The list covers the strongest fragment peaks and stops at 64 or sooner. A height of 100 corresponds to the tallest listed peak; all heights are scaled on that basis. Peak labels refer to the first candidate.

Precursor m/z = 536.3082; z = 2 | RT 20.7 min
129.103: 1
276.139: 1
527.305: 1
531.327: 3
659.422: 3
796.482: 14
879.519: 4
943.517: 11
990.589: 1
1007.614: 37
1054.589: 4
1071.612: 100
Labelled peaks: 531.327 [y5], 659.422 [y6], 796.482 [y7], 943.517 [y8], 276.139 [b2], 879.519 [y8-64], 527.305 [parent-18(2+)], 1071.612 [parent]
Interpretation: KM[Oxidation]HKSGVLR (confidence 99%)
Precursor error: -0.0 ppm | Share of listed intensity explained: 76% | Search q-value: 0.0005 | Source protein: Sterol regulatory element-binding protein 2 (SREBF2, Q12772) | Location: 363-371 | Measured neutral mass: 1070.602 Da

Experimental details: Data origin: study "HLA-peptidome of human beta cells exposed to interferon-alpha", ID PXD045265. The sample was sourced from Homo sapiens. Recorded for this sample: strain: ECN90 beta-cell line; material: pancreatic beta cells; treatment: interferon-alpha; fraction: odd HPLC fractions pool. The analysis was done without digesting the sample with a protease. The instrument used was Q Exactive HF.